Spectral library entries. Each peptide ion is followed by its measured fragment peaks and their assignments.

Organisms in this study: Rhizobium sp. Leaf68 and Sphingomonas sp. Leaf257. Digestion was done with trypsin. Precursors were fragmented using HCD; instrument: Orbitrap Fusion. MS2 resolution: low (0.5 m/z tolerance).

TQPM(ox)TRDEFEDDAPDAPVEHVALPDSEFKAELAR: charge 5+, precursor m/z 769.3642
119.1/69.6
120.1/23.6
129.1/17.1
185.1/52.2
186.1/17.8
187.0/13.3
195.1/30.3
212.2/19.0 b2-H2O
213.1/31.8 b2-NH3
214.1/14.6
230.1/66.2 b2
248.1/13.7
284.1/15.2
415.5/11.9
417.7/22.8
458.9/16.5
515.3/16.9
526.0/61.1 y9^2
559.3/29.6 y5
560.4/13.8 y5+i
561.8/13.6 b9^2
562.4/12.5
569.3/29.0
573.8/43.2
575.4/21.8 b5
576.3/20.0
594.9/24.1
626.9/78.9
627.8/15.2
632.1/65.8
633.1/27.1
635.2/12.3
653.6/18.6
657.2/12.0
662.5/17.2
664.5/16.4
670.2/64.0 y18^3
687.6/28.7 y6
688.9/16.9
694.0/100.0 y19^3
723.6/26.4
724.2/15.6
725.0/14.2
743.0/14.7
746.5/34.3
747.9/18.6
749.1/14.0
751.3/14.0
758.8/26.1
760.0/20.4
761.2/18.6
764.7/87.6 y21^3
765.6/13.2
773.6/17.7 y14^2
817.8/18.0
826.9/13.3
834.6/21.2 y7
842.2/20.1 y15^2
846.3/14.2 b7
888.7/14.1
904.5/43.0
1004.7/28.8 y18^2
1040.2/17.2 y19^2
1079.5/15.0
Posterior probability: 99%

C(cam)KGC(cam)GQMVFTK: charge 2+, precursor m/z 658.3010
120.1/19.2 Imm-F
129.1/61.9 y1-H2O
136.1/100.0
147.1/30.0 y1
175.1/52.6
223.1/62.8
233.1/18.5
248.1/39.0 y2
251.2/28.6
271.1/30.4 b2-H2O
272.2/37.1 b2-NH3
302.1/26.8
303.2/34.6
320.2/53.5
355.2/18.9
395.2/59.6 y3
422.3/20.7
426.3/18.7
447.2/20.8
452.7/20.1
461.2/24.4 b8^2
462.9/32.9
463.8/19.4
484.0/17.7
491.5/38.8
494.3/31.9 y4
502.3/17.8
507.9/18.4
515.5/21.6
518.0/25.7
521.2/25.4
524.4/59.4
525.4/20.7
541.4/25.7
542.3/39.6
543.3/54.1
546.4/24.9
549.0/44.7
553.8/28.3
554.7/29.6
560.0/18.3
564.8/23.5
573.3/23.7
575.9/24.1
578.5/32.7 y10^2
580.4/23.2
582.3/19.2
594.4/18.1
597.0/24.8
605.5/32.6
606.9/18.2
625.3/21.7 y5
628.4/24.9
629.4/36.7
640.5/27.1
641.3/27.0
649.8/44.8
714.5/26.2
810.5/29.9 y7
815.4/70.2
921.4/24.1 b8
978.4/21.3
1027.5/83.0 y9
1065.6/30.1
Posterior probability: 99%

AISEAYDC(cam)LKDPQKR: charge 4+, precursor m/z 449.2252
126.1/13.1
129.1/37.4
130.1/4.9
133.1/4.9
136.1/18.7 Imm-Y
154.0/13.1
157.1/90.5 y1-H2O or a2
158.1/6.7
171.1/14.6
175.1/27.8 y1
183.2/7.8
185.2/14.2 b2
189.1/49.3
207.1/11.7
217.1/40.2
242.2/4.8
246.1/5.3
264.8/28.9 y4^2
270.2/5.8
276.1/6.2
288.1/6.3
303.2/8.3 y2
350.1/6.0
386.3/8.4 y6^2
406.3/4.8
418.3/6.7
419.2/8.3
423.2/4.6
427.4/9.0
428.2/4.5
431.3/15.2 y3
439.1/7.3
440.4/15.6
443.0/7.6 y7^2
456.3/17.4
496.4/25.7
502.4/7.0
510.2/4.9
511.3/7.4 y4-NH3
514.2/5.3
515.1/5.1
517.3/6.4
522.9/34.1 y8^2
528.3/100.0 y4
529.4/14.0 y4+i
549.4/4.8
552.9/48.8
571.4/7.5
580.5/39.2 y9^2
616.9/11.3
623.4/4.4
632.3/7.7
643.4/17.6 y5
644.5/6.0 y5+i
662.0/28.5 y10^2
670.4/7.1
697.5/66.4 y11^2
698.4/4.9
753.0/8.0
771.5/9.5 y6
772.4/5.5 y6+i
795.4/6.8
866.4/13.9
884.6/4.6 y7
Posterior probability: 99%

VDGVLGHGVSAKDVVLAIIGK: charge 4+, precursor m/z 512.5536
120.1/25.7
129.1/100.0 y1-H2O
130.1/19.2
133.1/14.7
147.1/69.0 y1
157.1/14.7
169.1/38.8
185.2/19.4
186.2/16.8
187.1/64.3 a2
191.1/20.4
204.2/51.2 y2
215.1/57.9 b2
244.1/13.5 a3
272.1/47.1 b3
298.2/14.5
317.3/56.3 y3
318.2/14.8
325.2/21.2
397.3/18.1
417.2/15.3
430.3/23.9 y4
433.4/17.5
464.3/16.4 y9^2
468.9/13.6
483.0/15.9
496.2/14.6
498.3/14.2
501.4/36.3 y5
502.3/19.5
503.5/22.7
522.3/16.5 y16^3
530.3/23.1
560.0/63.1 y17^3
561.0/25.8
568.5/25.1
569.3/44.6
570.3/16.9
604.6/15.8
607.4/13.8 y12^2
612.1/35.8 y19^3
614.5/44.6 y6
615.4/26.6
619.1/21.9
624.7/23.6
644.5/16.3
650.5/33.4
653.9/14.0
677.3/20.7
681.4/15.6
682.4/16.2
685.6/25.4 y14^2
713.6/34.6 y7
714.5/28.0
753.6/19.8
754.6/20.3
760.5/15.7
782.8/41.5 y16^2
783.5/24.3
812.5/13.6 y8
839.4/34.1 y17^2
840.1/23.2
927.6/17.4 y9
928.6/19.9
Posterior probability: 99%